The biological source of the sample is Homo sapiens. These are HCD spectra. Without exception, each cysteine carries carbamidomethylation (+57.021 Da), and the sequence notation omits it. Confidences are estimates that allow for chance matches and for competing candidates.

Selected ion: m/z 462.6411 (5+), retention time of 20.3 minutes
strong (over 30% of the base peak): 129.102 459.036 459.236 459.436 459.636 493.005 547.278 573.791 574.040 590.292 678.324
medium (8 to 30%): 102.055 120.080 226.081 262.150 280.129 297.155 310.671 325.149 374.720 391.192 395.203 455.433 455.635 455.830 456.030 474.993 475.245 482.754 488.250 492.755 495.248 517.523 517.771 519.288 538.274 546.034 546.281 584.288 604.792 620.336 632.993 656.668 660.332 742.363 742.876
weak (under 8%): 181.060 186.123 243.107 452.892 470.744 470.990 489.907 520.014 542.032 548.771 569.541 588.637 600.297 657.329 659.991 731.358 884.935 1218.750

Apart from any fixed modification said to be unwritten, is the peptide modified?
No, nothing to report.

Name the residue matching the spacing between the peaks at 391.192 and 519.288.
For a gap of 128.096, the match is lysine (K), with residue mass 128.095.

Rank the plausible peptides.
QNVAKEGVKFDESEKTKESR
ID confidence: near certain
Not ruled out: none in contention

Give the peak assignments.
prec-NH3^5 (459.24), prec-NH3^5 13C (459.44), prec-H2O^5 (459.04), y15+++ (590.29), prec-NH3^5 13C2 (459.64), y9++ (547.28), y11++ (678.32), y10++ (604.79), y12+++ (495.25), y17+++ (656.67), y8++ (482.75), y4 (519.29), y3 (391.19), y5 (620.34), b3-NH3 (325.15), y16+++ (632.99), y2 (262.15), immonium E (102.06), immonium F (120.08), b2-NH3 (226.08), y5++ (310.67), b4-H2O (395.20), y6++ (374.72), y9-H2O++ (538.27), y12++ (742.36), b11-NH3++ (600.30), b2 (243.11), y15++ (884.94)

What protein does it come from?
Endoplasmin (HSP90B1, P14625), residues 589 to 608.

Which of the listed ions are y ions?
y2, y3, y4, y5, y6, y8, y9, y10, y11, y12, y15, y16 and y17.

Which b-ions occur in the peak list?
b2.